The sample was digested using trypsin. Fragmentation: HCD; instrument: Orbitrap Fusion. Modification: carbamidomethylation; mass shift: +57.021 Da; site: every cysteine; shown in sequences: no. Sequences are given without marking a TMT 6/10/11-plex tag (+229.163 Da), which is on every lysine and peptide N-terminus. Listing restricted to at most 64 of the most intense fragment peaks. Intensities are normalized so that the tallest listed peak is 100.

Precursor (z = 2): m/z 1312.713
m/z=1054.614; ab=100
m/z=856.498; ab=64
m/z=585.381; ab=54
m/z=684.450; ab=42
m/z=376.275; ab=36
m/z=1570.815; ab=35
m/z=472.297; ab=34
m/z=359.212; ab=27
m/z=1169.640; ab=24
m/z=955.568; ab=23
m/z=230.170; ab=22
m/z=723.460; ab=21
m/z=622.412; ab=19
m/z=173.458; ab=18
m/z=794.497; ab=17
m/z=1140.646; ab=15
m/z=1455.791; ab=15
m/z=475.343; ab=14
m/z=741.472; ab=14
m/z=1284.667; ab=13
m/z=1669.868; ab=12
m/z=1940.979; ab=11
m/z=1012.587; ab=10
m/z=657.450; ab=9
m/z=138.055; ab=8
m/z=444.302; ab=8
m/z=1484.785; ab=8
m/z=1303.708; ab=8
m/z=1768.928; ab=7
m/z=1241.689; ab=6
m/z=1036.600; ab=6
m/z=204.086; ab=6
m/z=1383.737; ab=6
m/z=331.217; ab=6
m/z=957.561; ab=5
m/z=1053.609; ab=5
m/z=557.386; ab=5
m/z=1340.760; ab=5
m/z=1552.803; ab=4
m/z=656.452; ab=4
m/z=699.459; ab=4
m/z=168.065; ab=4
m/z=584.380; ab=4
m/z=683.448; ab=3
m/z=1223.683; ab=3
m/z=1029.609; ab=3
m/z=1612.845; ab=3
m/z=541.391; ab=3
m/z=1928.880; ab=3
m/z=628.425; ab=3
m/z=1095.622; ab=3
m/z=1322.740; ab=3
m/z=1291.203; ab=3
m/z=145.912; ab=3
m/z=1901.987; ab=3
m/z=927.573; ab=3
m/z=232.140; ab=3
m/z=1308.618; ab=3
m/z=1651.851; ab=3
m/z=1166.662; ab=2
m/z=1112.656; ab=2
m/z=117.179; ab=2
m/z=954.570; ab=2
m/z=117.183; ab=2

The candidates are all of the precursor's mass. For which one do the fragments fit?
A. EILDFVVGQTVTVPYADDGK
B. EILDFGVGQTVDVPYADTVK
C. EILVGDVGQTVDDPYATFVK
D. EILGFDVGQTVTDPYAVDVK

Select C (EILVGDVGQTVDDPYATFVK). Ion types: b and y; matched: 4 for A, 5 for B, 28 for C and 5 for D.

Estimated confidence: very strong, 99%
Assignments: 230.170 -> intact tag, 331.217 -> a1, 359.212 -> b1, 376.275 -> y1, 444.302 -> a2, 472.297 -> b2, 475.343 -> y2, 557.386 -> a3, 585.381 -> b3, 622.412 -> y3, 656.452 -> a4, 684.450 -> b4, 723.460 -> y4, 741.472 -> b5, 794.497 -> y5, 856.498 -> b6, 927.573 -> a7, 955.568 -> b7, 957.561 -> y6, 1012.587 -> b8, 1036.600 -> y7-H2O, 1054.614 -> y7, 1112.656 -> a9, 1140.646 -> b9, 1169.640 -> y8, 1223.683 -> b10-H2O, 1241.689 -> b10, 1284.667 -> y9, 1303.708 -> prec-H2O²⁺, 1322.740 -> b11-H2O, 1340.760 -> b11, 1383.737 -> y10, 1455.791 -> b12, 1484.785 -> y11, 1552.803 -> b13-H2O, 1570.815 -> b13, 1612.845 -> y12, 1651.851 -> y13-H2O, 1669.868 -> y13, 1768.928 -> y14, 1940.979 -> y16